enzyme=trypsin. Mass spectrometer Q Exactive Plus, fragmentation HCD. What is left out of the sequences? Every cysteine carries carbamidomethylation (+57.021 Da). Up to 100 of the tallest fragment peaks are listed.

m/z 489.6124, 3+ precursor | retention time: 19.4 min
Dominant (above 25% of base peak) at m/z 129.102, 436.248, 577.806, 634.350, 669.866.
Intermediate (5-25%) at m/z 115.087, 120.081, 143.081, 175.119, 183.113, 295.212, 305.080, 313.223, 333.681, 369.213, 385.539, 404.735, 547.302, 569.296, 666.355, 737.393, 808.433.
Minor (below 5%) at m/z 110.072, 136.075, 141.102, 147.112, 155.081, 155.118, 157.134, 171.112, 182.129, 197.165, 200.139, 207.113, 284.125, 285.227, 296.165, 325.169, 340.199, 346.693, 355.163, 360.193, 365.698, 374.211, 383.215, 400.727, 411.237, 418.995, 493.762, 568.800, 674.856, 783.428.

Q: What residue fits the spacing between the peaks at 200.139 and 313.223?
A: Spacing 113.084 -> leucine or isoleucine (L/I), residue mass 113.084.

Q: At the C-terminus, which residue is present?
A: The residue is arginine (R).

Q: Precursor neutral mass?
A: First m/z − 1.00728, then × 3: 1465.815 Da.

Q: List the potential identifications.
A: KALPADAPRPGAFR
Confidence in the match: 0.99

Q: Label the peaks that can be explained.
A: 120.081 is immonium F, 155.081 is PG internal, 175.119 is y1, 182.129 is b2-H2O, 183.113 is b2-NH3, 200.139 is b2, 284.125 is PAD internal, 285.227 is a3, 295.212 is b3-H2O, 313.223 is b3, 355.163 is PADA internal, 385.539 is y11(3+), 400.727 is y7(2+), 436.248 is y8(2+), 493.762 is y9(2+), 547.302 is y5, 568.800 is y11-H2O(2+), 569.296 is y11-NH3(2+), 577.806 is y11(2+), 634.350 is y12(2+), 669.866 is y13(2+), 783.428 is y7-NH3